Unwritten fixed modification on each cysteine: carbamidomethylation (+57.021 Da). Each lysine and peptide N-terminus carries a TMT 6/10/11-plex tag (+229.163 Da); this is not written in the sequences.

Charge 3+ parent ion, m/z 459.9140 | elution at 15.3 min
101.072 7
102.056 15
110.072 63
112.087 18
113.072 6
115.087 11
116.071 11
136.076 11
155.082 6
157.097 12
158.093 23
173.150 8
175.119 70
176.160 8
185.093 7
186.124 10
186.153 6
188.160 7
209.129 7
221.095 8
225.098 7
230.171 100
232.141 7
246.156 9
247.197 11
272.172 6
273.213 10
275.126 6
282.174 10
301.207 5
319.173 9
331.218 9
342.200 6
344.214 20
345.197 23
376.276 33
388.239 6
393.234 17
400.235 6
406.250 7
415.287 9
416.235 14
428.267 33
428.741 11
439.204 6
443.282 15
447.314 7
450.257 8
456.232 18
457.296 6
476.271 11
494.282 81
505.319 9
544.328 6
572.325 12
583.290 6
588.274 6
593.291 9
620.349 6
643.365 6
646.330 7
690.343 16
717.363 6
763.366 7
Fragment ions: y1 +R at 175.119 | y2 +G at 232.141 | y3 +S at 319.173 | y4 +H at 456.232 | y5 +H at 593.291 | y6 +P at 690.343 | b1 +Y at 393.234 | b2 +T at 494.282 | y1-NH3 at 158.093 | y4-NH3 at 439.204 | b2-H2O at 476.271 | H immonium at 110.072 | R-NH3 immonium at 112.087 | Y immonium at 136.076 | intact tag at 230.171
Possible identities: {"YTPPPHHSGR": 0.99}
Formula: C59[13C]4H93N18[15N]O16
Matched intensity: 49%
Bonds covered: 8 of 9
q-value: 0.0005
Protein: NADH dehydrogenase [ubiquinone] iron-sulfur protein 5 (Ndufs5, Q99LY9)
Protein's organism: Mus musculus
Precursor neutral mass: 1376.720 Da
Order not fixed by the main ion series: none

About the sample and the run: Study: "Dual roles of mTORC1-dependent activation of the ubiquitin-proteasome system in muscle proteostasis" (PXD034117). Organism(s): Mus musculus. The sample was digested using trypsin. The mass spectrometer was Q Exactive HF.